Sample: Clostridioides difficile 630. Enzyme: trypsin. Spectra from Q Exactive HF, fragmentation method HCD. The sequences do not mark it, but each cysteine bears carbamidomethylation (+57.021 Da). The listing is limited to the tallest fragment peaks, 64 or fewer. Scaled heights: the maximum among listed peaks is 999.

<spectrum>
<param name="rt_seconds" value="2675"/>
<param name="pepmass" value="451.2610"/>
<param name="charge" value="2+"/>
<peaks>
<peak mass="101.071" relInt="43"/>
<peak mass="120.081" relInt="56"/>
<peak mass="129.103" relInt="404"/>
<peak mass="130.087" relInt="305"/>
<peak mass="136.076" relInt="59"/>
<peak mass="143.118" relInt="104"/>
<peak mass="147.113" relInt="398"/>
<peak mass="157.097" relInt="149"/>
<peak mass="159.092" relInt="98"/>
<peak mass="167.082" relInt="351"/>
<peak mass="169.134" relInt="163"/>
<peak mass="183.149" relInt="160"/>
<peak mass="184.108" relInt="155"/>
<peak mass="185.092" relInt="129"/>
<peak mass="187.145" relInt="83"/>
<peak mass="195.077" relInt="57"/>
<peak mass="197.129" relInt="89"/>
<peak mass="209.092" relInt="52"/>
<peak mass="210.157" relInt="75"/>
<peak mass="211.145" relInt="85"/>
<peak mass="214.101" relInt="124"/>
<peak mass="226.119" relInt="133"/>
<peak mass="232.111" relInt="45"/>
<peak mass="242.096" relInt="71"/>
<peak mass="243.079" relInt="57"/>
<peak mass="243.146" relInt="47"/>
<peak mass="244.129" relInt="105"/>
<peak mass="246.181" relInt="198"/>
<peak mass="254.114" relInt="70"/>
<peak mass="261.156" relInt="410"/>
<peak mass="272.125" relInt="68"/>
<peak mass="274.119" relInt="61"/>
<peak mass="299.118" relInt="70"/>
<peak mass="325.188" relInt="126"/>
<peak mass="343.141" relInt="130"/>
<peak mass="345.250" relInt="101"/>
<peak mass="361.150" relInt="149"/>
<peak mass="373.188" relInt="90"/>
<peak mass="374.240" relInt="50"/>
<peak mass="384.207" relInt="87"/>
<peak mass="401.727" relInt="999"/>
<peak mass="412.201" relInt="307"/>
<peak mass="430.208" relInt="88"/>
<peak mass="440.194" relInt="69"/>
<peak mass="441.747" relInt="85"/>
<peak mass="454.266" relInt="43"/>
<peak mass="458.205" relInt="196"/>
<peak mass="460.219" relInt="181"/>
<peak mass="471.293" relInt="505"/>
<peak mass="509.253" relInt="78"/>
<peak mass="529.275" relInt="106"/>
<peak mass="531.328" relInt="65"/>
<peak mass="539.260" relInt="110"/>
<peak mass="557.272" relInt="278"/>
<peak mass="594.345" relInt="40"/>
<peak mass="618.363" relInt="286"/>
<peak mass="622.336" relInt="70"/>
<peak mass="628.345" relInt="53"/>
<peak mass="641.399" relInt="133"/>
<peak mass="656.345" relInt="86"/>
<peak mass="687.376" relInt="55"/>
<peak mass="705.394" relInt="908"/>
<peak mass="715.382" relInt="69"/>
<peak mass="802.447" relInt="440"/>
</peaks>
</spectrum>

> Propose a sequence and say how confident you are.
- VPSSWVVK (99%)

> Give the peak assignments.
m/z 129.103: y1-18
m/z 130.087: y1-17
m/z 147.113: y1
m/z 157.097: internal PS-28
m/z 159.092: Imm-W
m/z 167.082: internal PS-18
m/z 169.134: a2
m/z 185.092: internal PS
m/z 197.129: b2
m/z 246.181: y2
m/z 254.114: internal PSS-18
m/z 272.125: internal PSS
m/z 274.119: internal SW
m/z 343.141: internal SSW-18
m/z 345.250: y3
m/z 361.150: internal SSW
m/z 373.188: internal SWV
m/z 401.727: y7^2
m/z 458.205: internal PSSW
m/z 460.219: internal SSWV
m/z 529.275: a5
m/z 531.328: y4
m/z 539.260: b5-18
m/z 557.272: b5
m/z 618.363: y5
m/z 628.345: a6
m/z 656.345: b6
m/z 705.394: y6
m/z 802.447: y7

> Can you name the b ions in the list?
b2, b5 and b6.

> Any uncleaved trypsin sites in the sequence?
No, none.